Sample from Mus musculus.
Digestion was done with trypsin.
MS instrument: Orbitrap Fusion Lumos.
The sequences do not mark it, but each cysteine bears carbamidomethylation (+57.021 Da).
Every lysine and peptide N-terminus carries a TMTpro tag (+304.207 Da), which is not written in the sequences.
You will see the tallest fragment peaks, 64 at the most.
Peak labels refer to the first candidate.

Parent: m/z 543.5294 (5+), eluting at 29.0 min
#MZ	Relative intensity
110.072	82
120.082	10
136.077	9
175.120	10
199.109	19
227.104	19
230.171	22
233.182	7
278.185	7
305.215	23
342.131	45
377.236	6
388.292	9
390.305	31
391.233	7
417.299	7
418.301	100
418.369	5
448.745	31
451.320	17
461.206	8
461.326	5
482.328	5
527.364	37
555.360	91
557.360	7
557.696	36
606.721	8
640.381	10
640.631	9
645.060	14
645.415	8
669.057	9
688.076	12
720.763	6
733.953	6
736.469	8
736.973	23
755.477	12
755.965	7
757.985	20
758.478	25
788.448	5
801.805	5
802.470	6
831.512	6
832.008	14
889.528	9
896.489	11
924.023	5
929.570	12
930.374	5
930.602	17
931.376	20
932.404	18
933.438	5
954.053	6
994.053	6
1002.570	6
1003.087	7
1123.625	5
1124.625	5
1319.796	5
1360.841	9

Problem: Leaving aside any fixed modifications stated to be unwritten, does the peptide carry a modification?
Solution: Nope.

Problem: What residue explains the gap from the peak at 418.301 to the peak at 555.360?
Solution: Peak-to-peak difference 137.059; matches histidine (H), residue mass 137.059.

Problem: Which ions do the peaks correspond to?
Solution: 451.32 y_1 +K, 482.33 y_4+++ +KEK, 557.70 y_6+++ +PE, 606.72 y_7+++ +F, 645.06 y_8+++ +D, 688.08 y_9+++ +E, 418.30 b_1 +L, 555.36 b_2 +H, 278.19 b_2++, 391.23 b_4++ +PE, 896.49 b_5 +D, 448.75 b_5++, 1123.63 b_11-NH3++, 390.31 a_1, 527.36 a_2, 199.11 internal-PE-CO, 227.10 internal-PE, 342.13 internal-PED, 788.45 internal-PEKE, 110.07 Imm-H, 120.08 Imm-F, 305.22 tag ion

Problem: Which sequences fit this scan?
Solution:
1. LHPEDFPEKEKK - 99%

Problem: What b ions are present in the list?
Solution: b1, b2, b4 and b5.